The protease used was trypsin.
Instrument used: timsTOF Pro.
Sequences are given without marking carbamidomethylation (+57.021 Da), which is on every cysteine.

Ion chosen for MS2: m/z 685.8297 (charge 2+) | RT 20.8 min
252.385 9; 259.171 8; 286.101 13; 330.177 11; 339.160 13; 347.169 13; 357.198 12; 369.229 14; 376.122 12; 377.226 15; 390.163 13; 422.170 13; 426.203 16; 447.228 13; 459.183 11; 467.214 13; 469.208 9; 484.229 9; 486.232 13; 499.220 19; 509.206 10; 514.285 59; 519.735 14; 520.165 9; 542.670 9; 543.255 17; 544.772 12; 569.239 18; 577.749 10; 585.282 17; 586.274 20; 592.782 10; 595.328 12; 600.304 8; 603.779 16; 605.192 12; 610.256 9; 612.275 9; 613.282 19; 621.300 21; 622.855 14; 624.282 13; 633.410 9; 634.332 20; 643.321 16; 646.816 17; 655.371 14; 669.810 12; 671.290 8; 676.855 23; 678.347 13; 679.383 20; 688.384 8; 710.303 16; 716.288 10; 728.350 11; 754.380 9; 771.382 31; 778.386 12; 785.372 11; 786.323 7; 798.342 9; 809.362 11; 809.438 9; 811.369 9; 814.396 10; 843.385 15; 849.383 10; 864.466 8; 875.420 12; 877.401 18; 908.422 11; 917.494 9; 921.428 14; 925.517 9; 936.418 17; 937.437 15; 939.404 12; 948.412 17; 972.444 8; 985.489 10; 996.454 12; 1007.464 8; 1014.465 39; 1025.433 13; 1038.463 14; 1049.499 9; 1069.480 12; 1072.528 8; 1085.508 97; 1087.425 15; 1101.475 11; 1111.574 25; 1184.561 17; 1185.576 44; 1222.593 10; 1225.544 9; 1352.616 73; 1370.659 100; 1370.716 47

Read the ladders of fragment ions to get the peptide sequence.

The neutral mass calculated from the precursor m/z 685.8297 and charge 2+ is 1369.645 Da.

Start at 19.018 (water plus a proton) and follow the y series from the C-terminus:
y ion 377.226: +358.208 = an unread stretch
y ion 514.285: +137.059 = H
y ion 643.321: +129.036 = E
y ion 771.382: +128.061 = Q
y ion 1014.465: +243.083 = possibly D + Q, or E + N, or G + W
y ion 1085.508: +71.043 = A
y ion 1184.561: +99.053 = V
From the last y ion to the whole peptide (MH+): 186.09 = W

b ladder from the N-terminus, baseline proton = 1.007:
b ion 357.198: +356.191 = an unread stretch
b ion 486.232: +129.034 = E
b ion 728.350: +242.118 = possibly E + L/I, or K + N, or N + Q

From b 486.232, y 771.382 and the neutral mass: 114.05 = N

What the steps support is WVAENQEH{358.208}; they leave the rest open.

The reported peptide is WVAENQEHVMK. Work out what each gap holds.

358.208 Da is VMK, whose residues add up to 358.204.
Whole peptide: calculated 1369.645 Da, measured 1369.645.

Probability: 99%
Peaks accounted for:
- 377.23: y3
- 514.29: y4
- 643.32: y5
- 771.38: y6
- 1014.47: y8
- 1085.51: y9
- 543.26: y9^2
- 1184.56: y10
- 592.78: y10^2
- 357.20: b3
- 486.23: b4
- 728.35: b6
- 996.45: y8-H2O
- 499.22: y8-NH3^2
- 603.78: b10-H2O^2
- 1370.66: precursor
- 509.21: int NQEH